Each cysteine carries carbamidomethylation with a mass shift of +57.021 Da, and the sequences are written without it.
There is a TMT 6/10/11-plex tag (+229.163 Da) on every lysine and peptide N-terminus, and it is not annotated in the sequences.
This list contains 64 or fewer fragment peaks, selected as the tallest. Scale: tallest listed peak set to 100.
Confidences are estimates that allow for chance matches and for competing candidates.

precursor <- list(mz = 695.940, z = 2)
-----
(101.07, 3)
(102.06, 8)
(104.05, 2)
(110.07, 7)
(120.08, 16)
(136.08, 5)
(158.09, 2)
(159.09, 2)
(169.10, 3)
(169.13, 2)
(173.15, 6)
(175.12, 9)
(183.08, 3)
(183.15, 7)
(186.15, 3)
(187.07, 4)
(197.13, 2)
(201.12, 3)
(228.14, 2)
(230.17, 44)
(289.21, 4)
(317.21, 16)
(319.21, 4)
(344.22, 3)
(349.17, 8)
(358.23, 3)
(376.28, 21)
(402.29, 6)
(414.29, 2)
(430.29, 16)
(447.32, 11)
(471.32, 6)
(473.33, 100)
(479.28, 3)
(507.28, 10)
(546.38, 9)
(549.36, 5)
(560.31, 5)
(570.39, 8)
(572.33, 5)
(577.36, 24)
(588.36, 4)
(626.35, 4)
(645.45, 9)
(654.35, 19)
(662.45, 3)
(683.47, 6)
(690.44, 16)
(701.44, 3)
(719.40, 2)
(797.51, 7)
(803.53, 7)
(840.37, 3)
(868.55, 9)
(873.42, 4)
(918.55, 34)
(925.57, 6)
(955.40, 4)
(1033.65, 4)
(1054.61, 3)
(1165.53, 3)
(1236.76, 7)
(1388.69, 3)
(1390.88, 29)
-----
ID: SLFIIDPK
Confidence: near certain
Other candidates: none close
Chemical formula: C61[13C]8H113N11[15N]2O16
Theoretical neutral mass: 1389.8637 Da
Bond coverage: 7 of 7
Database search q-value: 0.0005
Protein: Peroxiredoxin (H16_A2819, Q0K7X4)
Position in protein: 123-130
Species: Cupriavidus necator
Explained peaks:
  120.08 immonium F
  230.17 intact tag
  289.21 a(1)
  317.21 b(1)
  376.28 y(1)
  402.29 a(2)
  430.29 b(2)
  473.33 y(2)
  549.36 a(3)
  577.36 b(3)
  588.36 y(3)
  662.45 a(4)
  690.44 b(4)
  701.44 y(4)
  797.51 y(5)-NH3
  803.53 b(5)
  918.55 b(6)
  1390.88 precursor

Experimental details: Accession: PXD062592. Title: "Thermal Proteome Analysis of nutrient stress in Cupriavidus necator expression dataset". Sample source (organism): Cupriavidus necator H16. Protein cleavage by trypsin. Instrument of acquisition: Q Exactive. Fragments with a clear isotope pattern were recalculated as singly charged ions.